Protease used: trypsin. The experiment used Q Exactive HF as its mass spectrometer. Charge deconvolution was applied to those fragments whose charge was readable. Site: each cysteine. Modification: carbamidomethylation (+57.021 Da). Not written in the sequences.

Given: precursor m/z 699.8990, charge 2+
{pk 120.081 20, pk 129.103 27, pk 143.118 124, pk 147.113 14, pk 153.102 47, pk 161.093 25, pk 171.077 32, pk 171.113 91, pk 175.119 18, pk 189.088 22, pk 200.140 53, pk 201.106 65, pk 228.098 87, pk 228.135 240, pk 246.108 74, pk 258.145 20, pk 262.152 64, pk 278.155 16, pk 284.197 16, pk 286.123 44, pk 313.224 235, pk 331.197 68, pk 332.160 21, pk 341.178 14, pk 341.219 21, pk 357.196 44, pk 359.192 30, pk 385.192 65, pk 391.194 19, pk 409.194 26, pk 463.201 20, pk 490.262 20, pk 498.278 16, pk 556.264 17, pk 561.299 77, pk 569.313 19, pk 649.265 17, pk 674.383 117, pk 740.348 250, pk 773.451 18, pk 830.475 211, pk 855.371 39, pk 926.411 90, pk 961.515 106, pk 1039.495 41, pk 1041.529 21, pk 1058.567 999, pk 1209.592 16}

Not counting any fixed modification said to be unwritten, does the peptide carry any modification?
No.

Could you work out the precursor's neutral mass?
By the relation M = (m/z − 1.00728) × 2, M is 1397.783 Da.

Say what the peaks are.
143.12: a2, 153.10: b2-H2O, 171.11: b2, 175.12: y1, 200.14: a3, 228.14: b3, 262.15: y2, 284.20: int VIA, 286.12: int PMG, 313.22: a4, 341.22: b4, 385.19: int PMGV, 391.19: y3, 490.26: y4, 498.28: int PMGVI, 561.30: y5, 569.31: b6, 674.38: y6, 773.45: y7, 830.48: y8, 961.52: y9, 1058.57: y10

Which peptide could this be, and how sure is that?
1. LGGIPMGVIAVESR (90%)